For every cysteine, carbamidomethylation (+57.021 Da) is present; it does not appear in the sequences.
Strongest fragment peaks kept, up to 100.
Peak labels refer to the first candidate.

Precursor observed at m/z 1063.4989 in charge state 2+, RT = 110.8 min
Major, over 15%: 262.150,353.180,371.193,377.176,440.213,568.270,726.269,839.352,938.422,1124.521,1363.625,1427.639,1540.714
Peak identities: 262.150: y2, 377.176: y3, 726.269: y6, 839.352: y7, 938.422: y8, 1124.521: y10, 1427.639: y13, 1540.714: y14, 371.193: b3, 1363.625: y13-CH4SO, 353.180: b3-H2O, 440.213: b4-H2O, 568.270: b5-H2O
Best match: ELQSQISDTSVVLSM[Oxidation]DN[Deamidated]SR - 0.99
Modified residues: oxidation on M15 and deamidation on N17
Formula: C85H144N24O37S
Precursor error: -0.6 ppm
Neutral mass: 2124.983 Da
Stretches of unproven order: E1-Q3, S4-Q5, S7-T9, S10-V11, S14-D16, S18-R19

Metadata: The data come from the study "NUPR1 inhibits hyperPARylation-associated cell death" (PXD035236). Taxonomy: Homo sapiens. The sample: strain: MiaPaCa-2; material: cell lysate immunoprecipitate; genotype: Flag-NUPR1 overexpression; treatment: control (complete DMEM); time: 24 h; extract: anti-Flag immunoprecipitation. Peptides were produced with trypsin as the protease. Tandem mass spectra were obtained on Q Exactive Plus by means of HCD fragmentation.